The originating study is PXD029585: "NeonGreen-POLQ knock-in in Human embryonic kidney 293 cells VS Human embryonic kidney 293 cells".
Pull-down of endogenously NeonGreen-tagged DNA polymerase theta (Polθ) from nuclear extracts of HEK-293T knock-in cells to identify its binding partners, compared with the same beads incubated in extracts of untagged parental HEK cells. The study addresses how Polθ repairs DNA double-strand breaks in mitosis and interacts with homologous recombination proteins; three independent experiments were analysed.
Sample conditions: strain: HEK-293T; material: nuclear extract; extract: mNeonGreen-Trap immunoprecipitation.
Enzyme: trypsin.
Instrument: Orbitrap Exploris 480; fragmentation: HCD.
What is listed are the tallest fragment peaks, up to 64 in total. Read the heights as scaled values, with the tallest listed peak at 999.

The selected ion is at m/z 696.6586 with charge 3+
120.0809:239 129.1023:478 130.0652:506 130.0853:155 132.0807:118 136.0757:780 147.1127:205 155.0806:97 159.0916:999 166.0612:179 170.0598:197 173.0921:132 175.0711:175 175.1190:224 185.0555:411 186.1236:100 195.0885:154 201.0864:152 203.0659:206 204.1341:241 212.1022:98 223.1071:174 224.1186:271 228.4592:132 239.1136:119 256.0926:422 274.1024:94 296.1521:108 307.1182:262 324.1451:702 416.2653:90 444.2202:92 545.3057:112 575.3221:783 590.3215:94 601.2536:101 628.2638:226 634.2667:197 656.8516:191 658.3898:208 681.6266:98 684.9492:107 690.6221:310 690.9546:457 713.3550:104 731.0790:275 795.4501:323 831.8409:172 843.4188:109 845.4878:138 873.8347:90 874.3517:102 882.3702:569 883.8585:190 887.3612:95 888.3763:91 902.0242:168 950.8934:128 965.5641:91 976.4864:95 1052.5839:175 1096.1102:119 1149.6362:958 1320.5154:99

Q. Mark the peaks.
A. 175.12: y1 +R | 416.27: y3 +LQ | 545.31: y4 +E | 658.39: y5 +L | 795.45: y6 +H | 965.56: y8 +GI | 1052.58: y9 +S | 1149.64: y10 +P | 575.32: y10++ | 656.85: y11++ +Y | 843.42: y15++ | 203.07: b2 +DS | 274.10: b3 +A | 185.06: b2-H2O | 256.09: b3-H2O | 175.07: a2 | 136.08: imm(Y)

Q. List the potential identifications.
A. DSAEGNDSYPSGIHLELQR (almost certain)